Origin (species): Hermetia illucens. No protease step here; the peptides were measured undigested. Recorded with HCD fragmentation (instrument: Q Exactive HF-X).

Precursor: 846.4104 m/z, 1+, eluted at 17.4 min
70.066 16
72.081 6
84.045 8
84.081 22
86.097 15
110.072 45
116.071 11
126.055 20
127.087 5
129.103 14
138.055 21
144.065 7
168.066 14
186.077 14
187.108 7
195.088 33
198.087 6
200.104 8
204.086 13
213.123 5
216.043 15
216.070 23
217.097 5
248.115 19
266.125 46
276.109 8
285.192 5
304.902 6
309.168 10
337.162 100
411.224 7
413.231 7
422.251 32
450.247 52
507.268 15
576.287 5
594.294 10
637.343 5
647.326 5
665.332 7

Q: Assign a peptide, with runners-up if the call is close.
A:
#1 HGAAIGSAY | near certain, 99%

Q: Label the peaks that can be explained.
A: 86.097 imm. L/I | 110.072 imm. H | 195.088 b_2 | 200.104 GAA internal | 266.125 b_3 | 309.168 a_4 | 337.162 b_4 | 422.251 a_5 | 450.247 b_5 | 507.268 b_6 | 576.287 b_7-H2O | 594.294 b_7 | 637.343 a_8 | 647.326 b_8-H2O | 665.332 b_8

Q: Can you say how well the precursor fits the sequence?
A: The calculated m/z equals 846.4104; accordingly, the error equals -0.1 ppm.

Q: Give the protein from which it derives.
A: Uncharacterized protein (HERILL_LOCUS4051, A0A7R8UHD0), residues 61 to 69.

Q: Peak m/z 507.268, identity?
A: Ion b_6 is the peak at m/z 507.268: the first 6 residues (HGAAIG), charge 1+.